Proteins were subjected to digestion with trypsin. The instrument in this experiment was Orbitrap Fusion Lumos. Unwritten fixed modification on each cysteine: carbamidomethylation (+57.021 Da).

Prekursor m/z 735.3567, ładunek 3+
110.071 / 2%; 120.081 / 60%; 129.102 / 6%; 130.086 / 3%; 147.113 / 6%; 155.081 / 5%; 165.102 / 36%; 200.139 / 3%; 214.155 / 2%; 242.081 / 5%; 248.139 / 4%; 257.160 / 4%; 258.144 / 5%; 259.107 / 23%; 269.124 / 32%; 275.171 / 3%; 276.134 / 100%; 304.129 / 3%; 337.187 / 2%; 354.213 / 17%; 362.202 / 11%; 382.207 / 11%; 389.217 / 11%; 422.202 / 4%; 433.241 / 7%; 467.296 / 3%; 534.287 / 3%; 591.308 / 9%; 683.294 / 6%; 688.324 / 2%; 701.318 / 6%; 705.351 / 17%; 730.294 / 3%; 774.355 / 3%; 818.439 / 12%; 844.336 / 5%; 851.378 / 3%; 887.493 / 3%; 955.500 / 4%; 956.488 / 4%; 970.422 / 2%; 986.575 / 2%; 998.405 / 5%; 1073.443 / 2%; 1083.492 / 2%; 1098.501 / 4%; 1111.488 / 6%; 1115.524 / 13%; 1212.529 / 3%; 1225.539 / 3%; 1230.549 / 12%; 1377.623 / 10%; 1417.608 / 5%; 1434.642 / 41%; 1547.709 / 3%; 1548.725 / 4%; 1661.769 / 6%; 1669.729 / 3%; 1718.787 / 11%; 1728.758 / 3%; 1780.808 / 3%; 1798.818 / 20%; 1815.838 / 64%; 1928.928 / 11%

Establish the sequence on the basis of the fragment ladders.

Precursor: m/z 735.3567; charge: 3+; neutral mass: 2203.048 Da.

The y series is read from the C-terminus and starts from water plus a proton (19.018):
y1 147.113: +128.095 = K
y2 275.171: +128.058 = Q
y3 362.202: +87.031 = S
y4 433.241: +71.039 = A
y5 534.287: +101.046 = T
y6 591.308: +57.021 = G
y7 705.351: +114.043 = N
y8 818.439: +113.088 = L/I
y9 955.500: +137.061 = H
y10 1115.524: +160.024 = C(+57.02)
y11 1230.549: +115.025 = D
y12 1377.623: +147.074 = F
y13 1434.642: +57.019 = G
y15 1661.769: +227.127 = a gap that fits A + R, or L/I + N, or Q + V (order open)
y16 1718.787: +57.018 = G
y17 1815.838: +97.051 = P
y18 1928.928: +113.090 = L/I
Interval from the last y ion to the full peptide (MH+): 275.13 = a gap that fits F + Q, or K + M(+15.99) (order open)

b ladder, starting at 1.007 for a proton, read from the N-terminus:
b2 276.134: +275.127 = a gap that fits F + Q, or K + M(+15.99) (order open)
b3 389.217: +113.083 = L/I

What the steps support is [gap 275.127]LPG[gap 227.127]GFDCHLNGTASQK; they leave the rest open. L is written for L/I.

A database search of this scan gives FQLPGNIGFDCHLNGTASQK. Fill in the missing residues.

FQ accounts for the 275.127 gap (calc. 275.127).
NI accounts for the 227.127 gap (calc. 227.127).
Its calculated mass is 2203.048 Da, and the precursor gives 2203.048.

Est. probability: 99%
Annotated peaks: 147.11 y1 | 275.17 y2 | 362.20 y3 | 433.24 y4 | 534.29 y5 | 591.31 y6 | 705.35 y7 | 818.44 y8 | 955.50 y9 | 1115.52 y10 | 1230.55 y11 | 1377.62 y12 | 1434.64 y13 | 1661.77 y15 | 1718.79 y16 | 1815.84 y17 | 1928.93 y18 | 276.13 b2 | 389.22 b3 | 129.10 y1-H2O | 130.09 y1-NH3 | 257.16 y2-H2O | 258.14 y2-NH3 | 688.32 y7-NH3 | 1098.50 y10-NH3 | 1212.53 y11-H2O | 1417.61 y13-NH3 | 851.38 y16-NH3²⁺ | 1798.82 y17-NH3 | 259.11 b2-NH3 | 248.14 a2 | 155.08 int(PG) | 269.12 int(PGN) | 382.21 int(LPGN) | 110.07 immonium H | 120.08 immonium F